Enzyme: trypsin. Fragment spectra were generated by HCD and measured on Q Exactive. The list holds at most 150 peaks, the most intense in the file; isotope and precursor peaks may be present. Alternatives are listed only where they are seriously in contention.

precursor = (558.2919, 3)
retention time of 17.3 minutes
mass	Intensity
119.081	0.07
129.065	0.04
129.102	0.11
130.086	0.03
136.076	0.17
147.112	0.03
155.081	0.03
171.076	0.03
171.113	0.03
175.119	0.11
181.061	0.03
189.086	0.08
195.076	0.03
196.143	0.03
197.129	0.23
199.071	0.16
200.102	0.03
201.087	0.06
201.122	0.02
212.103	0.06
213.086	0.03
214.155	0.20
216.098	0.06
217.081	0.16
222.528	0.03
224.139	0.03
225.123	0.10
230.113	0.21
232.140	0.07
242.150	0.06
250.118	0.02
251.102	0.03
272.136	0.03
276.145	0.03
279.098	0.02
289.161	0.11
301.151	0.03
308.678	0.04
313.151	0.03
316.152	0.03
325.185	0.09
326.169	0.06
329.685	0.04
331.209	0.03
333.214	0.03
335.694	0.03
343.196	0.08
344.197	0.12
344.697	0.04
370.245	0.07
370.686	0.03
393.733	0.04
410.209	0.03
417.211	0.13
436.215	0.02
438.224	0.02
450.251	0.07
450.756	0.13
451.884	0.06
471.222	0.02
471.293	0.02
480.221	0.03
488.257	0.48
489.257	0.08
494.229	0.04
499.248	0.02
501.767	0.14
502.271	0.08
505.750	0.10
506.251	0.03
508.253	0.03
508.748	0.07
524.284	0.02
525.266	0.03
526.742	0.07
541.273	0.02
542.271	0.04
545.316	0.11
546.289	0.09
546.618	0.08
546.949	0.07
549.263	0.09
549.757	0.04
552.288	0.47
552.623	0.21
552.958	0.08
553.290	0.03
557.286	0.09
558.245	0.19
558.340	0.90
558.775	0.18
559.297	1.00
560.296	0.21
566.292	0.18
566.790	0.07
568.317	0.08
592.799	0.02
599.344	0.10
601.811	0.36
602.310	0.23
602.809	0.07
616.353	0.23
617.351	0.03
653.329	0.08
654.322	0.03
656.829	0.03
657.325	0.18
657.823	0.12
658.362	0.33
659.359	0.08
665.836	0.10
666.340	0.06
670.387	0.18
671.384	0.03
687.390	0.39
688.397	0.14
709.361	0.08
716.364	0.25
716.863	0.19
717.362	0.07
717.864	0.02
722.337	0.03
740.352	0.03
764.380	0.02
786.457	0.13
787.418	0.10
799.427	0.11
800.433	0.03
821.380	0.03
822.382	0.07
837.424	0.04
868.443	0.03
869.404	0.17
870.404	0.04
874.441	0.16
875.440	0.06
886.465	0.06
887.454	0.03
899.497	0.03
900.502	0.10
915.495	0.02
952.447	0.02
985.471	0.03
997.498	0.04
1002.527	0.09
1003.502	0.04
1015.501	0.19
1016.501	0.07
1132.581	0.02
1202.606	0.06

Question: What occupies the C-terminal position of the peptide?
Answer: K = lysine.

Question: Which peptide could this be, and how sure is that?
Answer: QLTQAESEVAAQNRK
How sure: 0.99
Other possibilities: n/a

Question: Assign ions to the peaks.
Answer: {"129.102": "y1-H2O", "130.086": "y1-NH3", "147.112": "y1", "171.113": "internal VA", "189.086": "internal ES-CO", "199.071": "internal ES-H2O", "200.102": "internal QA", "201.087": "internal AE", "212.103": "internal TQ-H2O", "214.155": "a2", "217.081": "internal ES", "224.139": "b2-H2O", "225.123": "b2-NH3", "230.113": "internal TQ", "242.150": "b2", "301.151": "internal TQA", "308.678": "y5++", "316.152": "internal SEV", "325.185": "b3-H2O", "326.169": "b3-NH3", "343.196": "b3", "344.197": "y6++", "344.697": "y6++ M+1", "393.733": "y7++", "501.767": "y9++", "502.271": "y9++ M+1", "524.284": "b5-H2O", "525.266": "b5-NH3", "545.316": "y4", "552.288": "precursor-H2O+++", "552.623": "precursor-H2O+++ M+1", "552.958": "precursor-H2O+++ M+2", "553.290": "precursor-H2O+++ M+3", "566.292": "y10++", "566.790": "y10++ M+1", "592.799": "y11-H2O++", "601.811": "y11++", "602.310": "y11++ M+1", "602.809": "y11++ M+2", "616.353": "y5", "617.351": "y5 M+1", "653.329": "b6-H2O", "656.829": "y12-H2O++", "657.325": "y12-NH3++", "657.823": "y12-NH3++ M+1", "665.836": "y12++", "666.340": "y12++ M+1", "687.390": "y6", "688.397": "y6 M+1", "716.364": "y13++", "716.863": "y13++ M+1", "717.362": "y13++ M+2", "717.864": "y13++ M+3", "740.352": "b7-H2O", "764.380": "y14-NH3++", "786.457": "y7", "869.404": "b8-H2O", "870.404": "b8-H2O M+1", "915.495": "y8", "1002.527": "y9", "1202.606": "y11"}

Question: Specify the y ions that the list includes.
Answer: y1, y4, y5, y6, y7, y8, y9, y10, y11, y12 and y13.